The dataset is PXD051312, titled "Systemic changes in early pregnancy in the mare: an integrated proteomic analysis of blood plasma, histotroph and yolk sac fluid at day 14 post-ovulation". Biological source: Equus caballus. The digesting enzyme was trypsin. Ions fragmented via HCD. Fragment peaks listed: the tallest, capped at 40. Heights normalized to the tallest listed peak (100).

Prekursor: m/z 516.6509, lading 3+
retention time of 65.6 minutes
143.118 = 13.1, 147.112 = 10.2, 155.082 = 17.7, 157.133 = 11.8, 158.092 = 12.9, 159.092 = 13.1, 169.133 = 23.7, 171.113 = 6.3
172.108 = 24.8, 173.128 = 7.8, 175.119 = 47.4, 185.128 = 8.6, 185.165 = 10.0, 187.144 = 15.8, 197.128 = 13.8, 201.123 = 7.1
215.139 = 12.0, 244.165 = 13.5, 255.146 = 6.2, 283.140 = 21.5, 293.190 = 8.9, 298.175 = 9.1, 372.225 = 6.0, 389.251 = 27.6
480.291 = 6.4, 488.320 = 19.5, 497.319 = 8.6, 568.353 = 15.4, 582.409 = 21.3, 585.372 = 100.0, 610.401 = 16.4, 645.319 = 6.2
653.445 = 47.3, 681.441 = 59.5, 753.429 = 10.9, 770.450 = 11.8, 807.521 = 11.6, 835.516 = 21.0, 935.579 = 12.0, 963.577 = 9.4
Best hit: IAVRGLAPGQPVTLR
Reliability: almost certain
PTMs: none | Chemical formula: C69H122N22O18 | Error: +0.1 ppm | Bonds covered: 10 of 14
Peak assignments:
175.119,y1
389.251,y3
488.320,y4
585.372,y5
293.190,y5++
770.450,y7
185.128,b2
497.319,b5
610.401,b6
681.441,b7
835.516,b9
963.577,b10
158.092,y1-NH3
372.225,y3-NH3
753.429,y7-NH3
480.291,b5-NH3
157.133,a2
582.409,a6
653.445,a7
807.521,a9
935.579,a10
143.118,internal AV-CO
155.082,internal PG
169.133,internal PV-CO
171.113,internal AV
173.128,internal VT-CO
187.144,internal TL-CO
197.128,internal PV
201.123,internal VT
215.139,internal TL
283.140,internal PGQ
298.175,internal PVT